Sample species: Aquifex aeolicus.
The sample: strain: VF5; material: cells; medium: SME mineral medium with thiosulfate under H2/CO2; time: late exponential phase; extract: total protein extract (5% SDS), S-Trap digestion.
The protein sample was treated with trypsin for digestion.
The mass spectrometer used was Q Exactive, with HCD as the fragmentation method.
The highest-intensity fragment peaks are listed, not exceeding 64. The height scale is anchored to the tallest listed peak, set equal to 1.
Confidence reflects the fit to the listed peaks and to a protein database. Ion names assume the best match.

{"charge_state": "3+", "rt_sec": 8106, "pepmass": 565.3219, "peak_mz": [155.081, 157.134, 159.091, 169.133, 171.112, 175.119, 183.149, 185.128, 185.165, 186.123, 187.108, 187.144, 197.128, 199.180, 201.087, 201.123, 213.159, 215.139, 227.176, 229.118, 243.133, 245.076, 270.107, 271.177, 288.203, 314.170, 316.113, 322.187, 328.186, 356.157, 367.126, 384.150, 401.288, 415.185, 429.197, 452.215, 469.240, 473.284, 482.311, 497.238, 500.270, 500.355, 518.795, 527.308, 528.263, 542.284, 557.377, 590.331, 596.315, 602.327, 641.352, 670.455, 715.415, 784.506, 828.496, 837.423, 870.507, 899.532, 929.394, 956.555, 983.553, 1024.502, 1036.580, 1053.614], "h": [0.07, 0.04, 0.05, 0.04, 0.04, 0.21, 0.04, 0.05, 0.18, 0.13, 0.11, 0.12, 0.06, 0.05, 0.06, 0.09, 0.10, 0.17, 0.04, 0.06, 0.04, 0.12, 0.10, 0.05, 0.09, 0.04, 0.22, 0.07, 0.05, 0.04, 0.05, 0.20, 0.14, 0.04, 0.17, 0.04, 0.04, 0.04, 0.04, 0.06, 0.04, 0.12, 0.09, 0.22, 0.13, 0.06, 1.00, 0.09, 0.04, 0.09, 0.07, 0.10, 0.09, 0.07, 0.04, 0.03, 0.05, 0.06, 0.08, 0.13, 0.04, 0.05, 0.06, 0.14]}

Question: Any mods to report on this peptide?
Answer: No, none.

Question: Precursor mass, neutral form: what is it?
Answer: Applying (m/z − 1.00728) × 3 yields 1692.944 Da.

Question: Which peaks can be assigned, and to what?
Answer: 557.377 (y5); 316.113 (internal DEA); 527.308 (y10++); 175.119 (y1); 384.150 (internal PGDN); 185.165 (a2); 429.197 (internal LDEA); 401.288 (y3); 1053.614 (y10); 956.555 (y9); 528.263 (b5); 500.355 (y4); 245.076 (internal DE); 270.107 (internal PGD); 213.159 (b2); 670.455 (y6); 201.123 (internal LD-CO); 288.203 (y2); 518.795 (y10-NH3++); 641.352 (b6); 784.506 (y7); 155.081 (internal PG); 201.087 (internal EA); 899.532 (y8); 497.238 (internal PGDNI); 1036.580 (y10-NH3); 229.118 (internal LD); 199.180 (internal LL-CO); 328.186 (b3); 185.128 (internal AL); 271.177 (y2-NH3); 1024.502 (b10); 171.112 (internal IG); 500.270 (a5); 157.134 (internal AL-CO); 314.170 (internal EAL); 227.176 (internal LL)

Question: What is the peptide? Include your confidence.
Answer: {"VLDEALPGDNIGVLLR": "99%"}

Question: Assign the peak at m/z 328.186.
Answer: The identity of the m/z 328.186 peak is b3: the first 3 residues (VLD), charge 1+.

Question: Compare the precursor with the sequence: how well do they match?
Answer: Error +1.7 ppm vs. calculated m/z 565.3210.

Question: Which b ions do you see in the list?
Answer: b2, b3, b5, b6 and b10.

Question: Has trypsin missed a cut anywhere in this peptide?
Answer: No missed sites.